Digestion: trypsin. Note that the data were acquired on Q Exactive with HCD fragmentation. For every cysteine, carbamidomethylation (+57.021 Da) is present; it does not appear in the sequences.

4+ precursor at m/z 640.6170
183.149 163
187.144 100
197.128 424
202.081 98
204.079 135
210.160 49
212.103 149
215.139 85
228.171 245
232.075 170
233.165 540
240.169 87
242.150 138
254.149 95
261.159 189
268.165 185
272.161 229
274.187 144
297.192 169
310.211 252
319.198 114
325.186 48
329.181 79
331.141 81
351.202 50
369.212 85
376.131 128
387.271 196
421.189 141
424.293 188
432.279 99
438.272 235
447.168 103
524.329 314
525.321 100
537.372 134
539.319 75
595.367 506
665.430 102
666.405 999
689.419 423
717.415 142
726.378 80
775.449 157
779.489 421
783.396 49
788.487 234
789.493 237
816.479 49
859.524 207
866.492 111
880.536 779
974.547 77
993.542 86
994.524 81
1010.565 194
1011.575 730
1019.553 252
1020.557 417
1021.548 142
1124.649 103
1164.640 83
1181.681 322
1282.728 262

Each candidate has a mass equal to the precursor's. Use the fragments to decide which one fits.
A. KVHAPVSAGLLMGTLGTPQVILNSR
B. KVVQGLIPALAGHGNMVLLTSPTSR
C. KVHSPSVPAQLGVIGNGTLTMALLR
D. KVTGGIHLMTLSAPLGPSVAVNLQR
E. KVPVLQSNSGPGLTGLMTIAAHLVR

E, that is, KVPVLQSNSGPGLTGLMTIAAHLVR. Matches among the b and y ions: 1 for A, 1 for B, 1 for C, 1 for D and 18 for E.

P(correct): 0.99
Annotated peaks: {"666.41": "y_6", "880.54": "y_8", "1011.58": "y_9", "595.37": "y_5", "197.13": "int VP", "779.49": "y_7", "1181.68": "y_11", "524.33": "y_4", "1282.73": "y_12", "310.21": "int PVL", "228.17": "b_2", "438.27": "int PVLQ", "272.16": "int GLT", "387.27": "y_3", "1010.57": "b_10", "424.29": "b_4", "268.17": "int PGL", "775.45": "y_15++", "212.10": "int GPG", "274.19": "y_2", "242.15": "int LQ", "537.37": "b_5", "1124.65": "y_10", "665.43": "b_6", "187.14": "int LT-CO", "202.08": "int SN", "254.15": "int GLT-H2O", "993.54": "b_10-NH3", "369.21": "int PGLT", "215.14": "int LT", "1164.64": "b_12", "329.18": "int LQS", "539.32": "int PGLTGL", "210.16": "b_2-H2O", "325.19": "int GPGL"}
Further peaks fit a co-eluting peptide: FLCAVGTVLTAK, charge 2, m/z 640.36; its peaks: b_2 261.16, y_3 319.20, b_3 421.19, y_4 432.28, y_7 689.42, y_8 788.49, y_9 859.52, y_10 1019.55